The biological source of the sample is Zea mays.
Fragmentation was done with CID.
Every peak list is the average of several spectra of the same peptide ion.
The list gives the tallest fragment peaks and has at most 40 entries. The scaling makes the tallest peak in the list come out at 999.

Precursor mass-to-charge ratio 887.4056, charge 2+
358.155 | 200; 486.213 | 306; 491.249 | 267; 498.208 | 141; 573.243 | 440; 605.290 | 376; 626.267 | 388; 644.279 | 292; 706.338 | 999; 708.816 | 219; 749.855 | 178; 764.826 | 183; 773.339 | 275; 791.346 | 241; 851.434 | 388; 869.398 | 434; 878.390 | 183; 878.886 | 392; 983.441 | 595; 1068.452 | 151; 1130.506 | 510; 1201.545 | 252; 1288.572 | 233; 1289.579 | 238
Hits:
1) DIEQSAFNYTNTTNR [near certain]
Modified residues: none; Calculated monoisotopic mass: 1772.7966 Da; Explained intensity: 91%; Cleavages seen: 10 of 14; Order not fixed by the main ion series: D1-I2, T12-R15
Annotation: 358.155 -> b3; 486.213 -> b4; 491.249 -> y4; 573.243 -> b5; 605.290 -> y5; 626.267 -> b6-H2O; 644.279 -> b6; 706.338 -> y6; 708.816 -> y12++; 764.826 -> y13-NH3++; 773.339 -> y13++; 791.346 -> b7; 869.398 -> y7; 878.390 -> parent-H2O++; 878.886 -> parent-NH3++; 983.441 -> y8; 1068.452 -> b9; 1130.506 -> y9; 1201.545 -> y10; 1288.572 -> y11; 1289.579 -> y11 isotope